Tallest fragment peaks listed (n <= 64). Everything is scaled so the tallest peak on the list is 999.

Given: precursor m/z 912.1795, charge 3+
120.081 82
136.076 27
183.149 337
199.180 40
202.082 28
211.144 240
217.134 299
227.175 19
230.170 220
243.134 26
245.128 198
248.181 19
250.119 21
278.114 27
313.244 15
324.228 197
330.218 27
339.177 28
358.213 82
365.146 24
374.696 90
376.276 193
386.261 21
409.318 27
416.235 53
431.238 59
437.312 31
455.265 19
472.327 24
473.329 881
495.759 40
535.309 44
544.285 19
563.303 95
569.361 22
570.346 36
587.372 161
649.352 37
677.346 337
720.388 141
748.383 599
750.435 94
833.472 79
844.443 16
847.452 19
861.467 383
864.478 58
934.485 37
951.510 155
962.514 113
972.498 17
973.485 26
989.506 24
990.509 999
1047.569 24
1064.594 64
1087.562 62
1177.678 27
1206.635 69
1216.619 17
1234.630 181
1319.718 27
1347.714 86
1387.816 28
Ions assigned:
| m/z | ion |
|---|---|
| 120.081 | imm F |
| 136.076 | imm Y |
| 183.149 | internal LP-CO |
| 199.180 | internal IL-CO |
| 202.082 | internal SN |
| 211.144 | internal LP |
| 217.134 | internal PF-CO |
| 227.175 | internal IL |
| 230.170 | tag ion |
| 243.134 | internal LE |
| 245.128 | internal PF |
| 250.119 | internal NY-CO |
| 278.114 | internal NY |
| 324.228 | internal LPI |
| 358.213 | internal PFL |
| 365.146 | internal SNY |
| 376.276 | y_1 |
| 416.235 | b_2 |
| 437.312 | internal LPIL |
| 455.265 | internal PFLP |
| 473.329 | y_2 |
| 535.309 | a_3 |
| 563.303 | b_3 |
| 569.361 | y_3-H2O |
| 570.346 | y_3-NH3 |
| 587.372 | y_3 |
| 649.352 | a_4 |
| 677.346 | b_4 |
| 720.388 | a_5 |
| 748.383 | b_5 |
| 750.435 | y_4 |
| 833.472 | a_6 |
| 844.443 | b_6-NH3 |
| 847.452 | y_5-NH3 |
| 861.467 | b_6 |
| 864.478 | y_5 |
| 934.485 | y_6-NH3 |
| 951.510 | y_6 |
| 962.514 | a_7 |
| 972.498 | b_7-H2O |
| 973.485 | b_7-NH3 |
| 990.509 | b_7 |
| 1047.569 | y_7-NH3 |
| 1064.594 | y_7 |
| 1087.562 | b_8 |
| 1177.678 | y_8 |
| 1206.635 | a_9 |
| 1216.619 | b_9-H2O |
| 1234.630 | b_9 |
| 1319.718 | a_10 |
| 1347.714 | b_10 |
| 1387.816 | y_10 |
Candidates:
  [+229.1629]-EGFNALEPFLPILISNYNPK[+229.1629] (confidence 99%)
PTMs: a TMT 6/10/11-plex tag on the N-terminus and a TMT 6/10/11-plex tag on K20 | Formula: C124[13C]8H202N26[15N]2O34 | Bonds covered: 17 of 19 | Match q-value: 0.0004 | Protein: Small ribosomal subunit protein mS29 (Dap3, A0A0G2K264) | Protein positions: 330-349 | Protein's organism: Rattus norvegicus | Observed mass: 2733.517 Da | Order not shown by the fragments: E1-G2, P11-I12

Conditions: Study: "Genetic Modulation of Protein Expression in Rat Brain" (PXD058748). The specimen is from Rattus norvegicus. Recorded for this sample: material: whole brain. The proteins were cleaved with trypsin. Fragmentation: HCD; instrument: Orbitrap Fusion.